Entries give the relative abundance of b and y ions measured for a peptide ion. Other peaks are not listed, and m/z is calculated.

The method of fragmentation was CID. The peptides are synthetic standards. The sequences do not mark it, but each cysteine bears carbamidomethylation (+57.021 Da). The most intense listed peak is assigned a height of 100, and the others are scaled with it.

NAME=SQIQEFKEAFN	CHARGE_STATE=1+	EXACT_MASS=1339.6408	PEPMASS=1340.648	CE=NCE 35
457.2405 1 "b4"
586.2831 8 "b5"
608.3038 8 "y5"
733.3515 20 "b6"
755.3723 11 "y6"
861.4465 6 "b7"
884.4149 5 "y7"
990.4891 49 "b8"
1012.4734 4 "y8"
1061.5262 65 "b9"
1125.5575 6 "y9"
1208.5946 100 "b10"
END

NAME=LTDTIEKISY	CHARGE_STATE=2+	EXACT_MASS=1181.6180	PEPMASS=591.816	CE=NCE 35
182.0812 17 "y1"
215.1390 11 "b2"
269.1132 55 "y2"
330.1660 9 "b3"
376.7131 8 "y6++"
382.1973 6 "y3"
401.2213 4 "b7++"
427.2369 2 "y7++"
431.2137 19 "b4"
457.7633 5 "b8++"
484.7504 7 "y8++"
501.2793 21 "b9++"
510.2922 22 "y4"
535.2742 16 "y9++"
544.2977 31 "b5"
639.3348 80 "y5"
673.3403 13 "b6"
752.4189 25 "y6"
801.4352 9 "b7"
853.4666 15 "y7"
914.5193 100 "b8"
968.4935 38 "y8"
1001.5513 59 "b9"
1069.5411 5 "y9"
END

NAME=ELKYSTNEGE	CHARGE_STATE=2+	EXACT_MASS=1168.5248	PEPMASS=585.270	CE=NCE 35
205.0819 57 "y2"
243.1339 10 "b2"
334.1245 27 "y3"
371.2289 14 "b3"
448.1674 53 "y4"
464.2064 33 "y8++"
483.2324 8 "b8++"
511.7431 31 "b9++"
520.7484 8 "y9++"
534.2922 24 "b4"
549.2151 88 "y5"
621.3243 29 "b5"
636.2471 67 "y6"
722.3719 16 "b6"
799.3104 100 "y7"
836.4149 18 "b7"
927.4054 59 "y8"
965.4575 45 "b8"
1022.4789 22 "b9"
END

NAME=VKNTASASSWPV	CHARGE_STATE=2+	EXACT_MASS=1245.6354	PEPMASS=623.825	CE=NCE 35
215.1390 43 "y2"
228.1707 2 "b2"
342.2136 2 "b3"
401.2183 9 "y3"
423.7194 1 "b9++"
443.2613 5 "b4"
488.2504 9 "y4"
514.2984 14 "b5"
516.7591 5 "b10++"
565.2855 29 "b11++"
574.2908 7 "y11++"
575.2824 11 "y5"
601.3304 17 "b6"
646.3195 4 "y6"
672.3675 21 "b7"
733.3515 10 "y7"
759.3995 7 "b8"
804.3887 3 "y8"
846.4316 11 "b9"
905.4363 1 "y9"
1019.4792 3 "y10"
1032.5109 100 "b10"
END

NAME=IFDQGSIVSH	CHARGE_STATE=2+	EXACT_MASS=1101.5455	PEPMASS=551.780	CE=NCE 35
243.1088 7 "y2"
261.1598 22 "b2"
342.1772 11 "y3"
364.1903 2 "y7++"
376.1867 12 "b3"
421.7038 4 "y8++"
455.2613 8 "y4"
495.2380 9 "y9++"
504.2453 11 "b4"
542.2933 12 "y5"
561.2667 2 "b5"
599.3148 33 "y6"
648.2988 4 "b6"
727.3734 13 "y7"
761.3828 6 "b7"
842.4003 100 "y8"
860.4512 5 "b8"
989.4687 11 "y9"
END